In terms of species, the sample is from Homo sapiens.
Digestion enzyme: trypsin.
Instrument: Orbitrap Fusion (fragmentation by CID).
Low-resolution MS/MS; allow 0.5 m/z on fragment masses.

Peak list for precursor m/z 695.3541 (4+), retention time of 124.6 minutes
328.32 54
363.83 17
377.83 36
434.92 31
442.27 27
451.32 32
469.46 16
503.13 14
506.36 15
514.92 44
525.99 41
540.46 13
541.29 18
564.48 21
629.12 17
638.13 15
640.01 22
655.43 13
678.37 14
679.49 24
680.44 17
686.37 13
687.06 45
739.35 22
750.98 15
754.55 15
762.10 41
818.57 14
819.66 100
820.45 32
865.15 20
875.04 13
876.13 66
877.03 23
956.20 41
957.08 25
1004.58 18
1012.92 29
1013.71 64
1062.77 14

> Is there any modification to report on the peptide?
Yes, a TMTpro tag on the N-terminus, carbamidomethylation on C6 and a TMTpro tag on K18.

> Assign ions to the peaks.
  451.32 y1
  564.48 y2
  679.49 y3
  525.99 y6^2
  640.01 y8^2
  762.10 y10^2
  819.66 y11^2
  876.13 y12^2
  956.20 y13^2
  1012.92 y14^2
  1062.77 y15^2
  442.27 b1
  541.29 b2
  655.43 b3
  328.32 b3^2
  754.55 b4
  377.83 b4^2
  434.92 b5^2
  514.92 b6^2
  629.12 b8^2
  686.37 b9^2
  750.98 b10^2
  865.15 b12^2
  739.35 b16^3

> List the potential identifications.
[TMTpro]-HVNVNC[Carbamidomethyl]LDDELDSFHDLK[TMTpro]
Reliability: 99%

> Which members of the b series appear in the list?
b1, b2, b3, b4, b5, b6, b8, b9, b10, b12 and b16.

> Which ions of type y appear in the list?
y1, y2, y3, y6, y8, y10, y11, y12, y13, y14 and y15.